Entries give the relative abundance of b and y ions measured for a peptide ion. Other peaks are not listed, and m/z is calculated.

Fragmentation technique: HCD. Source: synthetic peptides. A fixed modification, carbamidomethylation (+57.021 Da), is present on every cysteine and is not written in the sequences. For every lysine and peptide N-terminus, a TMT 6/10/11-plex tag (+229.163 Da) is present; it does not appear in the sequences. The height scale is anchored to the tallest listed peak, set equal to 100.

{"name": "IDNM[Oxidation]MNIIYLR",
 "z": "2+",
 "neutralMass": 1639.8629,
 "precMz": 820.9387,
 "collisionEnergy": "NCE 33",
 "ions": {"175.1190": [66.7, "y1"], "288.2030": [9.5, "y2"], "343.2543": [47.6, "b1"], "451.2664": [19.0, "y3"], "458.2812": [100.0, "b2"], "564.3504": [9.5, "y4"], "572.3242": [19.0, "b3"], "719.3596": [9.5, "b4"], "791.4774": [9.5, "y6"], "850.4000": [4.8, "b5"], "922.5179": [14.3, "y7"], "964.4429": [14.3, "b6"], "1077.5270": [14.3, "b7"], "1183.5962": [9.5, "y9"], "1190.6111": [14.3, "b8"], "1298.6232": [9.5, "y10"], "1353.6744": [4.8, "b9"]}}

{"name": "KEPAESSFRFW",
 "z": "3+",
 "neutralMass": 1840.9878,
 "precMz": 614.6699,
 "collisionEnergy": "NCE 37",
 "ions": {"205.0972": [17.0, "y1"], "294.2177": [20.0, "b1 2+"], "352.1656": [20.0, "y2"], "358.7390": [88.0, "b2 2+"], "407.2654": [14.0, "b3 2+"], "442.7839": [19.0, "b4 2+"], "507.3052": [42.0, "b5 2+"], "508.2667": [3.0, "y3"], "550.8212": [34.0, "b6 2+"], "587.4281": [9.0, "b1"], "594.3373": [59.0, "b7 2+"], "655.3351": [6.0, "y4"], "667.8715": [21.0, "b8 2+"], "716.4707": [11.0, "b2"], "742.3671": [12.0, "y5"], "829.3992": [49.0, "y6"], "958.4418": [22.0, "y7"], "1029.4789": [15.0, "y8"], "1100.6353": [4.0, "b6"], "1126.5316": [100.0, "y9"], "1255.5742": [22.0, "y10"]}}

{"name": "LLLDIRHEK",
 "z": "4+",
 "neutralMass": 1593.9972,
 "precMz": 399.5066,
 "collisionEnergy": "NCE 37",
 "ions": {"253.1628": [11.0, "y2 2+"], "304.5257": [14.0, "y5 3+"], "321.6923": [14.0, "y3 2+"], "343.2543": [100.0, "b1"], "376.2757": [31.0, "y1"], "399.7428": [18.0, "y4 2+"], "407.2502": [6.0, "b8 3+"], "456.2849": [64.0, "y5 2+"], "456.3383": [51.0, "b2"], "477.3209": [5.0, "b6 2+"], "505.3183": [19.0, "y2"], "513.7983": [47.0, "y6 2+"], "569.4224": [5.0, "b3"], "570.3403": [10.0, "y7 2+"], "626.8824": [1.0, "y8 2+"], "642.3773": [16.0, "y3"], "684.4493": [21.0, "b4"]}}

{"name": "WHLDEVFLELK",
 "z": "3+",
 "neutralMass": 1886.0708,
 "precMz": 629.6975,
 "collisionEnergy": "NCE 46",
 "ions": {"277.1579": [25.0, "b2 2+"], "333.6999": [8.0, "b3 2+"], "376.2757": [39.0, "y1"], "391.2133": [100.0, "b4 2+"], "416.2495": [23.0, "b1"], "455.7346": [37.0, "b5 2+"], "489.3598": [30.0, "y2"], "505.2689": [3.0, "b6 2+"], "553.3084": [60.0, "b2"], "618.4024": [22.0, "y3"], "666.3925": [9.0, "b3"], "731.4865": [11.0, "y4"], "781.4194": [24.0, "b4"], "878.5549": [4.0, "y5"], "910.4620": [17.0, "b5"], "1009.5305": [3.0, "b6"]}}

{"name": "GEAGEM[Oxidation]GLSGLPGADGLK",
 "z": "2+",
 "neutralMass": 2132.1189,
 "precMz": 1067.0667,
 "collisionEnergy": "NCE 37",
 "ions": {"287.1917": [8.0, "b1"], "376.2757": [50.0, "y1"], "416.2343": [30.0, "b2"], "487.2714": [16.0, "b3"], "489.3598": [7.0, "y2"], "544.2928": [13.0, "b4"], "546.3813": [100.0, "y3"], "661.4082": [13.0, "y4"], "673.3354": [27.0, "b5"], "732.4453": [5.0, "y5"], "789.4668": [5.0, "y6"], "820.3708": [3.0, "b6"], "877.3923": [4.0, "b7"], "886.5195": [65.0, "y7"], "990.4764": [3.0, "b8"], "999.6036": [3.0, "y8"], "1056.6251": [7.0, "y9"], "1077.5084": [2.0, "b9"], "1134.5299": [4.0, "b10"], "1143.6571": [7.0, "y10"], "1247.6139": [4.0, "b11"], "1256.7412": [1.0, "y11"], "1313.7626": [3.0, "y12"]}}

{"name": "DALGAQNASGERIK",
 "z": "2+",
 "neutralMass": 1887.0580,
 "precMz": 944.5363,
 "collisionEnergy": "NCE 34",
 "ions": {"345.1971": [38.0, "b1"], "376.2757": [17.0, "y1"], "416.2343": [30.0, "b2"], "489.3598": [6.0, "y2"], "529.3184": [29.0, "b3"], "586.3398": [19.0, "b4"], "645.4609": [17.0, "y3"], "657.3769": [13.0, "b5"], "680.3807": [5.0, "y11 2+"], "700.3600": [16.0, "b12 2+"], "736.9228": [3.0, "y12 2+"], "756.9020": [5.0, "b13 2+"], "772.4413": [100.0, "y13 2+"], "785.4355": [11.0, "b6"], "899.4784": [9.0, "b7"], "918.5570": [10.0, "y6"], "970.5155": [5.0, "b8"], "1057.5476": [3.0, "b9"], "1103.6371": [9.0, "y8"], "1231.6956": [6.0, "y9"], "1243.6116": [4.0, "b11"], "1302.7328": [5.0, "y10"], "1359.7542": [14.0, "y11"], "1472.8383": [3.0, "y12"], "1543.8754": [10.0, "y13"]}}